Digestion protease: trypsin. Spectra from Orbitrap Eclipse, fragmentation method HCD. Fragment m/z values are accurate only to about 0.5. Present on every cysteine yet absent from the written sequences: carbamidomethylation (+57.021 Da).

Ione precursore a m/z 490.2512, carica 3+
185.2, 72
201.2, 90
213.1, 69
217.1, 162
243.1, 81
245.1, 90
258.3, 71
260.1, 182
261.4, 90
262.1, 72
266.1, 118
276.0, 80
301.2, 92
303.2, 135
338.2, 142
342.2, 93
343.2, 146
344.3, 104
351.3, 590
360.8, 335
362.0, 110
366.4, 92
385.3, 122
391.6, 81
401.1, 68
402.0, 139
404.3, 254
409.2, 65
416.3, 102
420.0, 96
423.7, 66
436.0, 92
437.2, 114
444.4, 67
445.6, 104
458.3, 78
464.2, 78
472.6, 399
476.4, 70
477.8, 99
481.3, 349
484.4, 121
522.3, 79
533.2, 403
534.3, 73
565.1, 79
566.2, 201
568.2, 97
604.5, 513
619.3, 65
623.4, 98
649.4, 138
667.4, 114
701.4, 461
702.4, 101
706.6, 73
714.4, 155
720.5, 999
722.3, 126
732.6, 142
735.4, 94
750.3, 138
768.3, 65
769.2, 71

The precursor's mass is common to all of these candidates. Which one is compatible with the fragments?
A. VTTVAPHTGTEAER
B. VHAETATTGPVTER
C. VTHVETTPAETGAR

Answer: C

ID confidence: 0.99
Matched peaks: 201.2 b2; 303.2 y3; 338.2 b3; 351.3 y7²⁺; 402.0 y8²⁺; 404.3 y4; 437.2 b4; 484.4 parent-H2O³⁺; 533.2 y5; 534.3 y5 13C; 566.2 b5 or y11²⁺; 604.5 y6; 667.4 b6; 701.4 y7; 702.4 y7 13C; 750.3 b7-H2O; 768.3 b7